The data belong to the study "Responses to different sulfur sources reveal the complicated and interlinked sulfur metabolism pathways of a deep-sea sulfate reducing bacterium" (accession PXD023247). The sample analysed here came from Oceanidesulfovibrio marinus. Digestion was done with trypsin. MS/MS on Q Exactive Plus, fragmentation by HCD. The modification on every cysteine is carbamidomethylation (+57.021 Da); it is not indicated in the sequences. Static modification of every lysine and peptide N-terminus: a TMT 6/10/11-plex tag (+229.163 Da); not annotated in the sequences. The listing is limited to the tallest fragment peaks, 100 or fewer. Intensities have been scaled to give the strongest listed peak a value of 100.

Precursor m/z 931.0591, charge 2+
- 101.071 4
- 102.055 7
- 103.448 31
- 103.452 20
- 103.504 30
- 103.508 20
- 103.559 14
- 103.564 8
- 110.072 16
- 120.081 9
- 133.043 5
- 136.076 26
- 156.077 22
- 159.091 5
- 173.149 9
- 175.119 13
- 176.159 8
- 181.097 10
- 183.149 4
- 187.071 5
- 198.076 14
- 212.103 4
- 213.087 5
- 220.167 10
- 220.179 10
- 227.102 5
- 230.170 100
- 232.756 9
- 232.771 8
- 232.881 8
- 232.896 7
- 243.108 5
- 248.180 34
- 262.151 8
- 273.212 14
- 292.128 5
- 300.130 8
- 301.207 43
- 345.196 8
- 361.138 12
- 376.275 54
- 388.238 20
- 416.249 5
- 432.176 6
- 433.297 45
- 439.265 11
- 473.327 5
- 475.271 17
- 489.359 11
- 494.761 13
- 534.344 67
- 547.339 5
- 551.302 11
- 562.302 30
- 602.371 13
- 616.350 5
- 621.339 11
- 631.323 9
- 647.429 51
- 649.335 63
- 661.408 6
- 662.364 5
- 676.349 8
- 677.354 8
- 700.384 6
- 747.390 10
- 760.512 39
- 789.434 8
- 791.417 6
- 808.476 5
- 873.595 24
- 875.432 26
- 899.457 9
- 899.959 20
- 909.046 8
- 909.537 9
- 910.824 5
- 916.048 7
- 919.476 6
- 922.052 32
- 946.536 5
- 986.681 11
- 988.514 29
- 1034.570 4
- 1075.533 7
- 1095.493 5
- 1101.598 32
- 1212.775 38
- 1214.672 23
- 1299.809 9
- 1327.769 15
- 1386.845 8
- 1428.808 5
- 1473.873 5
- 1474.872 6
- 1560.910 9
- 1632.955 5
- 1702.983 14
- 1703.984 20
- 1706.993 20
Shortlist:
- ASSSSPEIIIITGK, secure
Modified residues: only the fixed ones; Formula: C77[13C]8H147N17[15N]2O26; Precursor mass error: +3.4 ppm; Share of listed intensity explained: 54%; Cleavages seen: 12 of 13; Source protein: Sigma-54-dependent Fis family transcriptional regulator (DQK91_19385, A0A6P1ZC68)
Assigned peaks: 376.28 (y1), 433.30 (y2), 534.34 (y3), 647.43 (y4), 760.51 (y5), 873.60 (y6), 986.68 (y7), 1212.78 (y9), 1299.81 (y10), 1386.85 (y11), 1473.87 (y12), 1560.91 (y13), 301.21 (b1), 388.24 (b2), 475.27 (b3), 562.30 (b4), 649.34 (b5), 875.43 (b7), 988.51 (b8), 1101.60 (b9), 1214.67 (b10), 1327.77 (b11), 1428.81 (b12), 631.32 (b5-H2O), 273.21 (a1), 621.34 (a5), 922.05 (precursor-H2O^2), 227.10 (PE internal), 102.06 (immonium E), 230.17 (intact tag), 1474.87 (y12 M+1)